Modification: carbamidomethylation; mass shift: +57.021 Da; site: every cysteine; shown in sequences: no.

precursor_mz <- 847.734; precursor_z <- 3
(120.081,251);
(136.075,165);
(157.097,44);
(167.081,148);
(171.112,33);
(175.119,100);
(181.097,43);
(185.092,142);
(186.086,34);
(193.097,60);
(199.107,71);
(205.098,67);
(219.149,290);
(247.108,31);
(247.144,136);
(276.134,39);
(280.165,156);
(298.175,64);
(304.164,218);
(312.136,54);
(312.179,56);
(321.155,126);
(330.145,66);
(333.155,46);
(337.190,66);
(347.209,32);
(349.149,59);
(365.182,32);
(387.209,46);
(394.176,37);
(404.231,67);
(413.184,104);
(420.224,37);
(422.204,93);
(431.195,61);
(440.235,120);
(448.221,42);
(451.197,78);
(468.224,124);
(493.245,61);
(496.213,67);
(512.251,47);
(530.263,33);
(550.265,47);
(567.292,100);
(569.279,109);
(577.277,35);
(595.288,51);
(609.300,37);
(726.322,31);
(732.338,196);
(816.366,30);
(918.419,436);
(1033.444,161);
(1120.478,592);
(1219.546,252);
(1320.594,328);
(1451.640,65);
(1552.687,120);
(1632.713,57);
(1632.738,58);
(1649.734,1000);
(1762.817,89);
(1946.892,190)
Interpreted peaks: {"immonium F": 120.081, "immonium Y": 136.075, "int. PS-28": 157.097, "int. PS-18": 167.081, "int. PT-28": 171.112, "y1": 175.119, "int. PT-18": 181.097, "int. PS": 185.092, "int. GAG": 186.086, "int. PT": 199.107, "int. FG": 205.098, "a2": 219.149, "b2": 247.144, "y4-18^2": 276.134, "int. PSL-18": 280.165, "int. PSL": 298.175, "b3": 304.164, "int. PTM-18": 312.136, "y2": 312.179, "int. PTM": 330.145, "int. FGAG": 333.155, "int. GAGY": 349.149, "int. PTMT": 431.195, "y3": 440.235, "y6-17^2": 451.197, "int. PTMTV": 530.263, "a6": 567.292, "y4": 569.279, "b6-18": 577.277, "b6": 595.288, "y11^2": 726.322, "y5": 732.338, "y13-18^2": 816.366, "y6": 918.419, "y7": 1033.444, "y8": 1120.478, "y9": 1219.546, "y10": 1320.594, "y11": 1451.640, "y12": 1552.687, "y13-17": 1632.713, "y13": 1649.734, "y14": 1762.817, "y16": 1946.892}
Leading candidate: VFGAGYPSLPTMTVSDWYEQHR
Confidence: very strong, 99%
Runners-up: none found
Molecular formula: C116H165N29O34S; Explained intensity: 84%; Cleavages seen: 17 of 21; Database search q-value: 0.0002; Order taken from the database: V1-F2, A4-Y6, P7-S8

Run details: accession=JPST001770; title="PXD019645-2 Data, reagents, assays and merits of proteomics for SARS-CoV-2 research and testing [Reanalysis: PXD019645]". The proteins were cleaved with trypsin. What were the spectra measured on? Orbitrap Fusion Lumos.